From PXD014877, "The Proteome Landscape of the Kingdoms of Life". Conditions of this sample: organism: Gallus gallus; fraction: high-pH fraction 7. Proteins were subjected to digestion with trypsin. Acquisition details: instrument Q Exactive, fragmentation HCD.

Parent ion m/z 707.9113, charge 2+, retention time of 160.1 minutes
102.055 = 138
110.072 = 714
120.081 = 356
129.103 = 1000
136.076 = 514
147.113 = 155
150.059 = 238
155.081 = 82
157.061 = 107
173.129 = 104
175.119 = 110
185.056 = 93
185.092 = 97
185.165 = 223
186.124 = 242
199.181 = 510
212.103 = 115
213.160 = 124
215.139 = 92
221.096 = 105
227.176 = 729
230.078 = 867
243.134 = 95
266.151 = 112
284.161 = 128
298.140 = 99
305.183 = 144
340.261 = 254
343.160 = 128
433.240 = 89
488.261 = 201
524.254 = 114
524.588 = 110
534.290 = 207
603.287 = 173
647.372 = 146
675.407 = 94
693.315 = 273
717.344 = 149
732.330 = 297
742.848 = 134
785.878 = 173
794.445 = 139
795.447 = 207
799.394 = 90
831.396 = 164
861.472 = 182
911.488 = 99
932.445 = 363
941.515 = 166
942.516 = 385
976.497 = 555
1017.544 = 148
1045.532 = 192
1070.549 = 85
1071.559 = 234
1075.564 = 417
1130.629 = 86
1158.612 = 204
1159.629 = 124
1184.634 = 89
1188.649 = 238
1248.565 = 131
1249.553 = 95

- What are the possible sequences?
  LLLVDGELSNLTK
Match confidence: 99%

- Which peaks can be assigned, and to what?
  102.055 is E immonium | 129.103 is y1-H2O | 147.113 is y1 | 199.181 is a2 | 227.176 is b2 | 340.261 is b3 | 675.407 is y6 | 861.472 is y8 | 976.497 is y9 | 1075.564 is y10 | 1188.649 is y11
Apparently also in the isolation window: GKPNWEHLNEDLHVLITVEDAQNR/4 at m/z 707.61, with 175.119 is y1 | 186.124 is b2 | 488.261 is y4 | 603.287 is y5 | 732.330 is y6 | 831.396 is y7 | 932.445 is y8 | 1045.532 is y9 | 1158.612 is y10